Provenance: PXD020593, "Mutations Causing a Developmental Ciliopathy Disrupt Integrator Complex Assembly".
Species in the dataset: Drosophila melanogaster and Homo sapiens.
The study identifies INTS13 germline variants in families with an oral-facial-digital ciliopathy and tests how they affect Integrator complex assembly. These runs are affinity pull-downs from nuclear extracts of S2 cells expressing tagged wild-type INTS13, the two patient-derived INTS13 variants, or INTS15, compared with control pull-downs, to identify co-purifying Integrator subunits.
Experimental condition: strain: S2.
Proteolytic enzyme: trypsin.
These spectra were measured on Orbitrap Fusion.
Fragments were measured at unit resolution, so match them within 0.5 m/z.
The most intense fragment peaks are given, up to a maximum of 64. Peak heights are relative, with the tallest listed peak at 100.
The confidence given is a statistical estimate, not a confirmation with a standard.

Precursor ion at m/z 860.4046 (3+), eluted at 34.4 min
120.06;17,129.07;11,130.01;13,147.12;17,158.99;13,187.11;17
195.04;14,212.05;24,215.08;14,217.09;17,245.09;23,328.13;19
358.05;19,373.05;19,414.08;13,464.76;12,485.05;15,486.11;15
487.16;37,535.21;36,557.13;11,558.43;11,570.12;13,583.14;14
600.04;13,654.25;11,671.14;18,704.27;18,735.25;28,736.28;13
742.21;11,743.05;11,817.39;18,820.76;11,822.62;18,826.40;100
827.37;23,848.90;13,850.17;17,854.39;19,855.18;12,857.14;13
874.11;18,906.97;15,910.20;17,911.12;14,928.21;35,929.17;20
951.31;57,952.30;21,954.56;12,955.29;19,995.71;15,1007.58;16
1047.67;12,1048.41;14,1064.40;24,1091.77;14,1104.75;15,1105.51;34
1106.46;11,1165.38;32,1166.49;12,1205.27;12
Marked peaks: [(120.06, "imm(F)"), (130.01, "y(1)-NH3"), (147.12, "y(1)"), (158.99, "imm(W)"), (212.05, "b(2)"), (414.08, "b(4)"), (485.05, "b(5)"), (535.21, "y(4)"), (583.14, "y(10)^2+ or b(6)-NH3"), (600.04, "b(6)"), (671.14, "b(7)"), (704.27, "y(12)^2+"), (735.25, "y(6)"), (736.28, "y(6) iso1"), (822.62, "y(22)^3+"), (826.40, "y(14)^2+"), (850.17, "y(7)"), (854.39, "precursor-H2O^3+"), (857.14, "b(8)"), (928.21, "b(9)"), (929.17, "b(9) iso1"), (951.31, "y(8)"), (952.30, "y(8) iso1"), (1048.41, "y(18)^2+"), (1064.40, "y(9)"), (1165.38, "y(10)"), (1166.49, "y(10) iso1")]
Possible identities: {"NPSDADAWAPFLETLTDAEMEKK": "near certain"}
PTMs: none; Molecular formula: C113H171N27O40S; Monoisotopic mass: 2578.1897 Da; Backbone bonds with an ion: 16 of 22; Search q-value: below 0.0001; Protein: GH08712p (Snr1, Q24090); Residues whose order the peaks leave open: S3-D4, P10-F11, L12-E13, A18-E19, M20-K22